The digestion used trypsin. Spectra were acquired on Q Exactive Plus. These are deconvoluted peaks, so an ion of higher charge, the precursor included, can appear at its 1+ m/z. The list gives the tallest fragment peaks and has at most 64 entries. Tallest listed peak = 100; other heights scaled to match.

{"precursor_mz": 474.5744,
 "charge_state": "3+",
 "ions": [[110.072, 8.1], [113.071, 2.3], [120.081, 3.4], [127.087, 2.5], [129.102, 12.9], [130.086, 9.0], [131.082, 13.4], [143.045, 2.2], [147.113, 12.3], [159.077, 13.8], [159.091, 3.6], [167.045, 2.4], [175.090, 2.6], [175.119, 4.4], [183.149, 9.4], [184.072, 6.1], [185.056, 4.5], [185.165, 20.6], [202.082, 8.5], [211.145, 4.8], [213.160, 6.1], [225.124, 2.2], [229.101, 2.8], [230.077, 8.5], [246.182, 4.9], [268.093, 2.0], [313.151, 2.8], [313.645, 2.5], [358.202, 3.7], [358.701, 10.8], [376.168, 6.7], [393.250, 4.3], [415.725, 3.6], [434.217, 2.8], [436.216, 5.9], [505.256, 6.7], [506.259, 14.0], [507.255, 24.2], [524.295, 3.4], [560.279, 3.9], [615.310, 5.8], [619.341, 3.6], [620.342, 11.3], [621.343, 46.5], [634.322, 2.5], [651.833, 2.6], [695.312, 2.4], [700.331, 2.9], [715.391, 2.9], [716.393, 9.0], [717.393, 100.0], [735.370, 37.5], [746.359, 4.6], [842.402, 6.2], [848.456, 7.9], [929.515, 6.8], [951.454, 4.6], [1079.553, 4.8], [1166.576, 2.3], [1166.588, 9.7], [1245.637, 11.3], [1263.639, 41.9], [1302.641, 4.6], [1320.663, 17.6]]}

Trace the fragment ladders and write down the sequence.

Given a precursor m/z of 474.5744 and a charge of 3+, the neutral mass equals 1420.701 Da.

y ladder from the C-terminus, baseline water + proton = 19.018:
y1 147.113: +128.095 = K
y2 246.182: +99.069 = V
y3 393.250: +147.068 = F
y4 524.295: +131.045 = M
y5 621.343: +97.048 = P
y ion 951.454: +330.111 = a gap, not read here
y ion 1079.553: +128.099 = K
y ion 1166.588: +87.035 = S
y ion 1263.639: +97.051 = P
y ion 1320.663: +57.024 = G
From the final y ion to the full peptide (MH+): 101.05 = T

Reading from the N-terminal end, the b series starts at a proton (1.007):
b2 159.077: +158.070 = possibly A + S, or G + T
b ion 700.331: +541.254 = a gap, not read here

b 700.331 plus y 951.454 differs from the neutral mass plus two protons by 229.07 = possibly D + N
b 700.331 plus y 621.343 differs from the neutral mass plus two protons by 101.04 = T

Reading, N- to C-terminus: TGPSK[gap 229.07]TPMFVK (unresolved stretches are given as masses).

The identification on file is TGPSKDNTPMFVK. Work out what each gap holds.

The gap of 229.07 is DN, calculated 229.070.
Total: 1420.702 Da calculated, 1420.701 Da from the precursor.

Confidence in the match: 99%
What each peak is: 120.081 immonium F, 129.102 y1-H2O, 130.086 y1-NH3, 131.082 a2, 147.113 y1, 159.077 b2, 246.182 y2, 313.151 internal NTP, 376.168 internal PMF, 393.250 y3, 524.295 y4, 621.343 y5, 651.833 y12-H2O++, 700.331 b7, 951.454 y8, 1079.553 y9, 1166.588 y10, 1245.637 y11-H2O, 1263.639 y11, 1302.641 y12-H2O, 1320.663 y12